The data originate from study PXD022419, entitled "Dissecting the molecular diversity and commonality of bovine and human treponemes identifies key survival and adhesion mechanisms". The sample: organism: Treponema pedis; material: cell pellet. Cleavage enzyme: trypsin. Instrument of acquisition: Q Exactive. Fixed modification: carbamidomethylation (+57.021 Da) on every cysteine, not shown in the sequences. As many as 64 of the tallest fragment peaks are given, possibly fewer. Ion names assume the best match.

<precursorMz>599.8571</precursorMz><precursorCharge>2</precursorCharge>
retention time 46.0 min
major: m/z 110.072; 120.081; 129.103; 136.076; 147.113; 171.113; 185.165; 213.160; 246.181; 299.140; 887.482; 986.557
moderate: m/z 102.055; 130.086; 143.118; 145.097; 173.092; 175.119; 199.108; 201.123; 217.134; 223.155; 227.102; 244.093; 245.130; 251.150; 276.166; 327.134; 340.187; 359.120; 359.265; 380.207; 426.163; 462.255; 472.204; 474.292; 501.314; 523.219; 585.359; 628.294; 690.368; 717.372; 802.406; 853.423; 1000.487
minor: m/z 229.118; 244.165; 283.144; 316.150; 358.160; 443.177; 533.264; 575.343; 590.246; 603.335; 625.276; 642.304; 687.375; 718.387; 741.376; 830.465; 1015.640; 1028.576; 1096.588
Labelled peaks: [(147.113, "y1"), (246.181, "y2"), (359.265, "y3"), (474.292, "y4"), (603.335, "y5"), (717.372, "y6"), (830.465, "y7"), (887.482, "y8"), (986.557, "y9"), (213.160, "b2"), (129.103, "y1-H2O"), (130.086, "y1-NH3"), (185.165, "a2"), (358.160, "int(EDL)"), (359.120, "int(NED)"), (472.204, "int(INED)"), (102.055, "imm E")]
Peptide matches:
- VIVGINEDLVK	99%
Monoisotopic mass: 1197.6969 Da | Precursor error: +2.3 ppm | Matched intensity: 41% | Neutral mass: 1197.700 Da | Order not shown by the fragments: V1-I2
Looks chimeric with: TALLDADVNLR, 2+, precursor 600.83. Ions: b2 173.092, y1 175.119, y4 501.314, y6 687.375, y7 802.406, y9 1028.576